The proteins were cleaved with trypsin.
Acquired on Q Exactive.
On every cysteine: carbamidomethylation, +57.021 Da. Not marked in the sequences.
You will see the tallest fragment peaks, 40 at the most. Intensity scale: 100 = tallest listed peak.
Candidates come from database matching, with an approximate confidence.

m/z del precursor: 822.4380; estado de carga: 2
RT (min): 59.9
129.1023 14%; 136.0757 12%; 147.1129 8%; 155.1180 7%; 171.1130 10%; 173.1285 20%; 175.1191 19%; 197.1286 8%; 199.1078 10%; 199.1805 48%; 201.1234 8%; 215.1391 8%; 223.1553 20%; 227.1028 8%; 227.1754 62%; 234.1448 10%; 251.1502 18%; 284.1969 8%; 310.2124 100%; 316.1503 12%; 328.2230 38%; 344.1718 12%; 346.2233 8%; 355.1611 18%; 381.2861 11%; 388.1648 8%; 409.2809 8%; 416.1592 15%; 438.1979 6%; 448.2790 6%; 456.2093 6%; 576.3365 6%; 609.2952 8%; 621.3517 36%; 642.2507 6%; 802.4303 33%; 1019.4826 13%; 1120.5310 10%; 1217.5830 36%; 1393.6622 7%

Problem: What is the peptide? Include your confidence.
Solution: LLTVPTGCPEQTLSK
How sure: high

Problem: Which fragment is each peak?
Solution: y1 at 147.1129 | y2 at 234.1448 | y4 at 448.2790 | y5 at 576.3365 | y7 at 802.4303 | y9 at 1019.4826 | y10 at 1120.5310 | y11 at 1217.5830 | y11(2+) at 609.2952 | b2 at 227.1754 | b3 at 328.2230 | y1-H2O at 129.1023 | b3-H2O at 310.2124 | b4-H2O at 409.2809 | a2 at 199.1805 | int PT-CO at 171.1130 | int TV-CO at 173.1285 | int VP at 197.1286 | int PT at 199.1078 | int TV at 201.1234 | int LT at 215.1391 | int PE at 227.1028 | int PEQ at 355.1611 | int PTGC at 416.1592 | int PEQT at 456.2093 | int PTGCPE at 642.2507

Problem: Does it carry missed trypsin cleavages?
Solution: No site was missed.

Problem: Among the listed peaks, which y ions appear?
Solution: y1, y2, y4, y5, y7, y9, y10 and y11.

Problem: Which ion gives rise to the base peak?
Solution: The peak at m/z 310.2124 is b3-H2O: the first 3 residues (LLT), charge 1+ after loss of water.

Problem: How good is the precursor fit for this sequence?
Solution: Calculation gives m/z 822.4373, hence an error of +0.9 ppm.